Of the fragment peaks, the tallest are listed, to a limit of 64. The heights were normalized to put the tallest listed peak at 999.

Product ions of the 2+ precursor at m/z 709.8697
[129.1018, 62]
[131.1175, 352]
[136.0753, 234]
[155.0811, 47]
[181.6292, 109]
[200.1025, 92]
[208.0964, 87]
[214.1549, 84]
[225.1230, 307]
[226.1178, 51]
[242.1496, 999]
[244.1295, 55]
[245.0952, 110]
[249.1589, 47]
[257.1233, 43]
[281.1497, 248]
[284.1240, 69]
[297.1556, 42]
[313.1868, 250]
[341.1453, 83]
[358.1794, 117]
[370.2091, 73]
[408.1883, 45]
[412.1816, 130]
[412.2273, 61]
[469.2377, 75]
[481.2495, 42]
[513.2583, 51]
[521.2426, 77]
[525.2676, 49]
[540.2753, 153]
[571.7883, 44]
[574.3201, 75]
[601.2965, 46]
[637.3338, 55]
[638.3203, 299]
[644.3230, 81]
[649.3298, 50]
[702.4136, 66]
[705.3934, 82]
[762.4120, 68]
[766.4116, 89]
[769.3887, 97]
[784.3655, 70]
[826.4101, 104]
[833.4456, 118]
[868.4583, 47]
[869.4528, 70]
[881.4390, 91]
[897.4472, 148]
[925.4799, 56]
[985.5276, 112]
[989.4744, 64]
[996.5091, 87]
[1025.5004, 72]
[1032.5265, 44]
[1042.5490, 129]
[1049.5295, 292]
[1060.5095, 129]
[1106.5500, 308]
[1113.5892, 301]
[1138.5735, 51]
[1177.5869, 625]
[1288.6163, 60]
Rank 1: IQAGPADKPM[Oxidation]IYV - confident, 99%
Modifications: oxidation on M10
Calculated mass: 1417.7275 Da
Precursor mass error: -1.9 ppm
Termini: one end was not made by the enzyme
Stretches of unproven order: I1-Q2, P5-A6, P9-M10, Y12-V13
Peak assignments:
ion	m/z
b2	242.1496
y11	1177.5869
y10	1106.5500
b2-NH3	225.1230
y11-CH4SO	1113.5892
y5	638.3203
y9	1049.5295
b3	313.1868
y2	281.1497
Y immonium	136.0753
y10-CH4SO	1042.5490
PM[Oxidation]I internal	358.1794
y9-CH4SO	985.5276
PM[Oxidation] internal	245.0952
QA internal	200.1025
y7	881.4390
y6	766.4116
a2	214.1549
GPAD internal	341.1453
y12-H2O(2+)	644.3230
PM[Oxidation]IY internal	521.2426
y5-CH4SO	574.3201
b4	370.2091
b10	1025.5004
PAD internal	284.1240
y6-CH4SO	702.4136
y12-NH3	1288.6163
DK internal	244.1295
AGP internal	226.1178
b10(2+)	513.2583
b11	1138.5735
y9(2+)	525.2676
GP internal	155.0811
QAG internal	257.1233
AGPA internal	297.1556

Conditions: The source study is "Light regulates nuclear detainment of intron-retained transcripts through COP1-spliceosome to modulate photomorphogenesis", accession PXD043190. Source species: Arabidopsis thaliana. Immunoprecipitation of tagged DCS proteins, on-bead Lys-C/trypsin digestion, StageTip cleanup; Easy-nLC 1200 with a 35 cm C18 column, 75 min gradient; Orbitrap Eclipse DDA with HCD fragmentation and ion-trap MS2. Proteolysis was carried out with trypsin. Precursor fragmentation: HCD.